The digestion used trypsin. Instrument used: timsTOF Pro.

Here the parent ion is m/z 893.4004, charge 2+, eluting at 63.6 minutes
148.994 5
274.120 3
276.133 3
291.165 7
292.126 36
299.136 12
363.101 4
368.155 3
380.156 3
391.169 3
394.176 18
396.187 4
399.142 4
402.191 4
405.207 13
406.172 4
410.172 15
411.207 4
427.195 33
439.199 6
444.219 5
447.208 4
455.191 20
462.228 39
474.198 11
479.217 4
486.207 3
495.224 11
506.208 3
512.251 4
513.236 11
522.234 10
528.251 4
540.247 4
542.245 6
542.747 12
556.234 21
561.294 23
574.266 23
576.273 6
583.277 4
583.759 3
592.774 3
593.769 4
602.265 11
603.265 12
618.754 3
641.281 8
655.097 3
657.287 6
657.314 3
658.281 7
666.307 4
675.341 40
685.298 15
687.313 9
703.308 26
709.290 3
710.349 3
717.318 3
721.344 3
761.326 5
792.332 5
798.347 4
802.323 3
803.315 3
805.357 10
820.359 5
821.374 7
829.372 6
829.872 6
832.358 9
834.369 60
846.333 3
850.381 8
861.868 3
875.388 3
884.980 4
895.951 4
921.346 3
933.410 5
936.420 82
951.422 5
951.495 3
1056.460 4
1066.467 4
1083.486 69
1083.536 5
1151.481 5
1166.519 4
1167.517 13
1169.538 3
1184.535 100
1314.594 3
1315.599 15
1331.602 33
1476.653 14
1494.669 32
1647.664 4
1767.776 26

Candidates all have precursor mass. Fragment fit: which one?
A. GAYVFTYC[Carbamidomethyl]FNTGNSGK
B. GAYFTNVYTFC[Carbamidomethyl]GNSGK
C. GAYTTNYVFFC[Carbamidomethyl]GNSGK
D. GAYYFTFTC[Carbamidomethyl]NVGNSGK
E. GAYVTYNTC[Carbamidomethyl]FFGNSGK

Choice D (GAYYFTFTC[Carbamidomethyl]NVGNSGK). A count of matched b and y ions gives 6 for A, 8 for B, 6 for C, 20 for D and 6 for E.

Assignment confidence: secure, 99%
Fragment assignments:
274.120: b3-H2O
291.165: y3
292.126: b3
405.207: y4
427.195: a4
444.219: y5-H2O
455.191: b4
462.228: y5
474.198: int(YYF)
542.245: y10++
561.294: y6
574.266: a5
583.759: y11-H2O++
592.774: y11++
602.265: b5
666.307: y12++
675.341: y7
685.298: b6-H2O
703.308: b6
820.359: y14-H2O++
829.372: y14++
829.872: y14++ M+1
832.358: b7-H2O
850.381: b7
933.410: b8-H2O
936.420: y9
951.422: b8
1066.467: y10-NH3
1083.486: y10
1166.519: y11-H2O
1167.517: y11-NH3
1184.535: y11
1314.594: y12-NH3
1331.602: y12
1476.653: y13-H2O
1494.669: y13